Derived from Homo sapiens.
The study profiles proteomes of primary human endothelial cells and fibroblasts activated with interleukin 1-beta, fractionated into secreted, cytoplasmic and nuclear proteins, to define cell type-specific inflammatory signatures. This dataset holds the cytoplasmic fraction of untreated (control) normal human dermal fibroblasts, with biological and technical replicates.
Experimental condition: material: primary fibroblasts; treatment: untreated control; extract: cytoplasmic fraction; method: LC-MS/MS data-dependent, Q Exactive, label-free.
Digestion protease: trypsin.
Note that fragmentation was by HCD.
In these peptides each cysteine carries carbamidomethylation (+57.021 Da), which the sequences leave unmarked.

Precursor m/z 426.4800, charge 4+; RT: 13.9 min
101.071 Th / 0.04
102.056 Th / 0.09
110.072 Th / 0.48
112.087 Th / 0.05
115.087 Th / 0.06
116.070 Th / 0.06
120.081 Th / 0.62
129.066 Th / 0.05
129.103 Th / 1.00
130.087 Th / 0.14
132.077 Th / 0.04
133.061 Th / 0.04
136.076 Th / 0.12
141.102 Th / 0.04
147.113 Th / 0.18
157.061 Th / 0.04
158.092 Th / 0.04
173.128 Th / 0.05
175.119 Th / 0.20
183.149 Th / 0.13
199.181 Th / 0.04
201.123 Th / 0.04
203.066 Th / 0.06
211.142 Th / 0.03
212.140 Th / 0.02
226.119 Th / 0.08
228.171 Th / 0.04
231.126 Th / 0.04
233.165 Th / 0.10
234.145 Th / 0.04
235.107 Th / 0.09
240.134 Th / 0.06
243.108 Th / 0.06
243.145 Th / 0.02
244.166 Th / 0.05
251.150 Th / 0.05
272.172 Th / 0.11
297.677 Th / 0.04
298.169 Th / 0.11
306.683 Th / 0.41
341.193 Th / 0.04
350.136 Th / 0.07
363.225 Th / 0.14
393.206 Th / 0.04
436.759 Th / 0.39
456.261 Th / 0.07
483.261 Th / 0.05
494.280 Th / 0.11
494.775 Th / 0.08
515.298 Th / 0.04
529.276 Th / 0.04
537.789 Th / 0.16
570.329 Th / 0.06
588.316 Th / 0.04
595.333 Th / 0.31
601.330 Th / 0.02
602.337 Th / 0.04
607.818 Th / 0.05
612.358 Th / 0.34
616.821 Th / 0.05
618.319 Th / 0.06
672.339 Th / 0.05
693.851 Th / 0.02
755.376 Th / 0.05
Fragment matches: 175.119 y1 +R | 272.172 y2 +P | 612.358 y5 +PSR | 306.683 y5^2 | 363.225 y6^2 +L | 436.759 y7^2 +F | 537.789 y9^2 +SD | 588.316 y10^2 +T | 616.821 y11^2 +G | 228.171 b2 +VK | 158.092 y1-NH3 | 595.333 y5-NH3 | 297.677 y5-H2O^2 | 298.169 y5-NH3^2 | 529.276 y9-NH3^2 | 607.818 y11-H2O^2 | 672.339 y12-NH3^2 | 211.142 b2-NH3 | 203.066 internal SD | 243.108 internal NQ | 243.145 internal KN | 341.193 internal PSR | 350.136 internal SDF | 101.071 immonium Q | 112.087 immonium R-NH3 | 120.081 immonium F
Peptide: VKNQGTSDFLPSRPR via the M+1 peak
Probability: 0.70
Other contenders: VKN[Deamidated]QGTSDFLPSRPR 0.10; VKNQ[Deamidated]GTSDFLPSRPR 0.05
Taxon: Homo sapiens
Neutral mass: 1701.891 Da (M+1 peak)